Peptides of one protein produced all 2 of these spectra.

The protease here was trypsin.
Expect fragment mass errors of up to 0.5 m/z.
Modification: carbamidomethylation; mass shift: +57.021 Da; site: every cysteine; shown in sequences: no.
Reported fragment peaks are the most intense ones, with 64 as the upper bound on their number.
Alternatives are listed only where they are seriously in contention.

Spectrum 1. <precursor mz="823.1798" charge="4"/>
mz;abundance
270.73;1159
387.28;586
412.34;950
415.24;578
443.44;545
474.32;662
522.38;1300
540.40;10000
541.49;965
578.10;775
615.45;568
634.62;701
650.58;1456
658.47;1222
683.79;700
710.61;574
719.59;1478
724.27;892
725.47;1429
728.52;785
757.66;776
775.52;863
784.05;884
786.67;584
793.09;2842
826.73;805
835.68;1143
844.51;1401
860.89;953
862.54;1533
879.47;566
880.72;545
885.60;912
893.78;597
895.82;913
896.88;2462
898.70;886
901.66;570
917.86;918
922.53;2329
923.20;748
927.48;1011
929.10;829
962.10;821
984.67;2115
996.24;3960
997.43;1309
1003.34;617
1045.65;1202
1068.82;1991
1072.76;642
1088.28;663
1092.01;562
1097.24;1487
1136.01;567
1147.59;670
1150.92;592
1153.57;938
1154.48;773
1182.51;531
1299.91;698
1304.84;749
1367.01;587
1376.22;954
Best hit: STLITDGSSPINLFSTAFGLLGLGSDGQPPAQK 99%
Ions assigned:
* 270.73 = y(5)^2
* 415.24 = b(4)
* 443.44 = y(4)
* 522.38 = y(5)-H2O
* 540.40 = y(5)
* 541.49 = y(5)+i
* 578.10 = y(12)^2
* 634.62 = y(13)^2
* 650.58 = b(13)^2 or y(6)-H2O
* 719.59 = y(15)^2
* 725.47 = y(7)
* 775.52 = b(8)
* 784.05 = y(16)-H2O^2
* 793.09 = y(16)^2
* 844.51 = b(9)-H2O or b(17)-H2O^2
* 862.54 = b(9)
* 922.53 = y(19)^2
* 927.48 = y(9)
* 984.67 = y(10)
* 996.24 = y(20)^2
* 1003.34 = b(20)-H2O^2
* 1068.82 = b(21)^2
* 1072.76 = b(11)
* 1088.28 = b(22)-H2O^2
* 1097.24 = b(22)^2
* 1153.57 = b(23)^2
* 1182.51 = b(24)^2
* 1299.91 = b(13)
* 1367.01 = b(28)-H2O^2

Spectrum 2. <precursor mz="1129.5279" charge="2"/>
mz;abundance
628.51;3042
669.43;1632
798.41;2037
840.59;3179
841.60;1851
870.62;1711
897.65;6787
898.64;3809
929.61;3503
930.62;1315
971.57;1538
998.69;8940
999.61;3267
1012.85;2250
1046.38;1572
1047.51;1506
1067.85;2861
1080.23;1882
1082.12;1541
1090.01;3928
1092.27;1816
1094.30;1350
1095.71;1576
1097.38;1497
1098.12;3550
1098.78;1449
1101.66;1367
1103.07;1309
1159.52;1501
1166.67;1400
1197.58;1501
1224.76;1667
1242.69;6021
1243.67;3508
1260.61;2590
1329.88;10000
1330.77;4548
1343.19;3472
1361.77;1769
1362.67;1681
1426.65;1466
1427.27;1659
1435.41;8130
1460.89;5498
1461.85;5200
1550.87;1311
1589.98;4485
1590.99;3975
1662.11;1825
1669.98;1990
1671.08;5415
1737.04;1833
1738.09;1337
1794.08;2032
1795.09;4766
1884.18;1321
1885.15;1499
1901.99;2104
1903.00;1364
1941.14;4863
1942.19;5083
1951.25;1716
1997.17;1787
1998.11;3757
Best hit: M[Oxidation]AVFGFEMSEDTGPDGTLLPK 90%
Ions assigned:
* 628.51 = y(6)
* 669.43 = b(6)
* 798.41 = b(7)
* 840.59 = y(8)
* 841.60 = y(8)+i
* 897.65 = y(9)
* 898.64 = y(9)+i
* 929.61 = b(8)
* 930.62 = b(8)+i
* 998.69 = y(10)
* 999.61 = y(10)+i
* 1095.71 = y(11)-H2O
* 1224.76 = y(12)-H2O
* 1242.69 = y(12)
* 1243.67 = y(12)+i
* 1260.61 = b(11)
* 1329.88 = y(13)
* 1330.77 = y(13)+i
* 1361.77 = b(12)
* 1362.67 = b(12)+i
* 1460.89 = y(14)
* 1461.85 = y(14)+i
* 1589.98 = y(15)
* 1590.99 = y(15)+i
* 1737.04 = y(16)
* 1738.09 = y(16)+i
* 1794.08 = y(17)
* 1901.99 = b(18)
* 1903.00 = b(18)+i
* 1941.14 = y(18)
* 1942.19 = y(18)+i

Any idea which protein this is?
Major vault protein (Mvp, Q62667, Rattus norvegicus).

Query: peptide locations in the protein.
MAVFGFEMSEDTGPDGTLLPK (601-621), STLITDGSSPINLFSTAFGLLGLGSDGQPPAQK (829-861).

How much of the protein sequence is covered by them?
Residue count: 54 covered of 861 total (6%).